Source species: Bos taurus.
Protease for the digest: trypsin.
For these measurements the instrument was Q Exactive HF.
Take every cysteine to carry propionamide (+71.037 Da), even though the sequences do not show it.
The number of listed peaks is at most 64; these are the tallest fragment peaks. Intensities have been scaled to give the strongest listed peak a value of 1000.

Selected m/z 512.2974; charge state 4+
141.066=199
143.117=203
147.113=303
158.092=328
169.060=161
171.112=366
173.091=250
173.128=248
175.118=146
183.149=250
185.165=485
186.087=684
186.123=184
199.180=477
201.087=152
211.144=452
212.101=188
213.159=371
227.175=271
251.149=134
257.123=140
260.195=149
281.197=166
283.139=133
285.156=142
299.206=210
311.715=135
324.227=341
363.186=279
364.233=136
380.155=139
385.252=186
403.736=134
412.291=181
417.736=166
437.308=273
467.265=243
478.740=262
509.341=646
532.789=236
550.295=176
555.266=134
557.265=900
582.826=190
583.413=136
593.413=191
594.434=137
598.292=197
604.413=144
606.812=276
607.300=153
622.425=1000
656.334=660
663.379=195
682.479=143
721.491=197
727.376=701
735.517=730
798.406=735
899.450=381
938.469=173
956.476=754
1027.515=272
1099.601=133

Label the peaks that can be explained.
[(147.113, "y1"), (363.186, "y3"), (557.265, "y5"), (656.334, "y6"), (727.376, "y7"), (798.406, "y8"), (899.450, "y9"), (956.476, "y10"), (478.740, "y10^2"), (1027.515, "y11"), (186.123, "b2"), (299.206, "b3"), (509.341, "b5"), (622.425, "b6"), (311.715, "b6^2"), (735.517, "b7"), (173.091, "y3-H2O^2"), (938.469, "y10-H2O"), (598.292, "y13-NH3^2"), (281.197, "b3-H2O"), (604.413, "b6-H2O"), (594.434, "a6"), (143.117, "internal-VA-CO"), (158.092, "internal-AN-CO"), (171.112, "internal-VA"), (183.149, "internal-LP-CO"), (185.165, "internal-LV-CO"), (186.087, "internal-AN"), (199.180, "internal-LL-CO"), (211.144, "internal-LP"), (213.159, "internal-LV"), (227.175, "internal-LL"), (257.123, "internal-ANA"), (285.156, "internal-VAN"), (324.227, "internal-LPL"), (437.308, "internal-LPLL")]

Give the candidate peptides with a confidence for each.
GKLPLLLVANAGTAAVGHTDK (prob. 0.99)